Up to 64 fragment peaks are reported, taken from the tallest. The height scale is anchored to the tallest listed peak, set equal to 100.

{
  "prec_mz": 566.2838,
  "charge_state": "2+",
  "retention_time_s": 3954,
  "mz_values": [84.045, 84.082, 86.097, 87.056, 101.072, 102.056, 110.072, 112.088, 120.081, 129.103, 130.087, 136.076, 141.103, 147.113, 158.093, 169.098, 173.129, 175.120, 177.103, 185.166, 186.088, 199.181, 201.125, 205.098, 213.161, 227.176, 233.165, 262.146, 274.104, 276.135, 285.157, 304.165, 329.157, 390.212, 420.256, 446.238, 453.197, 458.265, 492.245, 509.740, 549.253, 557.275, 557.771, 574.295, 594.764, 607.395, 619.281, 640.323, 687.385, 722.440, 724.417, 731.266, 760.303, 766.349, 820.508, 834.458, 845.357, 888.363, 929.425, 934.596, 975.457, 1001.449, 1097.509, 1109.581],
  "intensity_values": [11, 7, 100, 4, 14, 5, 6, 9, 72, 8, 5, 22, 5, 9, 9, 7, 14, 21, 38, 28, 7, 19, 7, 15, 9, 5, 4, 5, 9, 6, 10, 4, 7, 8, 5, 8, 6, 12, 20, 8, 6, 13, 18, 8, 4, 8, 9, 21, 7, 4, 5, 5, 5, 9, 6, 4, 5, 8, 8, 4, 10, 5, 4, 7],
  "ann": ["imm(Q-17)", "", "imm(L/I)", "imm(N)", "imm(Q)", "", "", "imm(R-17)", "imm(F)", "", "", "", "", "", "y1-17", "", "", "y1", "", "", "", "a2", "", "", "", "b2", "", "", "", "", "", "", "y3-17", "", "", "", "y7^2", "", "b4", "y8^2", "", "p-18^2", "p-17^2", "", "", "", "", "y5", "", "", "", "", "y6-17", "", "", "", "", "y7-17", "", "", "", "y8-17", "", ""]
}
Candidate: LLQDFFNGR with a sodium ion in place of a proton (+21.982 Da); the site is not settled
Posterior probability: 90%
From protein: Heat shock 70 kDa protein 1A (HSPA1A, P0DMV8) | Residues: 349-357

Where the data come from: The sample is from Homo sapiens. Experimental condition: strain: HEK293T; material: cells; genotype: overexpression of Flag-tagged human RIPK1; treatment: anti-Flag pull-down of Flag-RIPK1; extract: anti-Flag immunoprecipitate, in-gel tryptic digest. The proteins had been digested by trypsin. The peptide ions were fragmented by HCD; the mass spectrometer was Orbitrap Fusion.